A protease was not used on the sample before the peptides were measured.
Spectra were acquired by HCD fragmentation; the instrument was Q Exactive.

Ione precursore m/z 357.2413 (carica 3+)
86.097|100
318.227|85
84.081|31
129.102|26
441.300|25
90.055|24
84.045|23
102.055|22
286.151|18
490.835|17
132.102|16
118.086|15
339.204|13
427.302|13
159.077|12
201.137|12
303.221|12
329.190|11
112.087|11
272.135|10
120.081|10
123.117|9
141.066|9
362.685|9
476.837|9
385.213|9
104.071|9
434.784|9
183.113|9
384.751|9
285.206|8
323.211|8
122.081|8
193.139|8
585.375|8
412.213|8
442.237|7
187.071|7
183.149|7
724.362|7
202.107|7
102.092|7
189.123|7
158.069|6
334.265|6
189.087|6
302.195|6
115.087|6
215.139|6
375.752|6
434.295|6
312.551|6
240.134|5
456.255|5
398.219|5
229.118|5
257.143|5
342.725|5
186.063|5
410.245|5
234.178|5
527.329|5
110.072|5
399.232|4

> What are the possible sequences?
RELKKLLVA
Confidence in the match: 0.99
Not ruled out: -

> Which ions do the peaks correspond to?
Imm-E-H2O at 84.045, Imm-K-NH3 at 84.081, Imm-L/I at 86.097, y1 at 90.055, Imm-E at 102.055, Imm-R-NH3 at 112.087, y2 at 189.123, b2 at 286.151, b6-H2O(2+) at 375.752, b3 at 399.232, b7(2+) at 441.300, b8(2+) at 490.835, b4 at 527.329

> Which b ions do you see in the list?
b2, b3, b4, b7 and b8.

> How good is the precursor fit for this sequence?
Referenced to the computed m/z of 357.2412, the error is +0.1 ppm.

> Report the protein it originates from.
Golgin-45 (BLZF1, Q9H2G9), residues 159 to 167.

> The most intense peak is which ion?
That peak, m/z 86.097, is Imm-L/I: the immonium ion of leucine or isoleucine.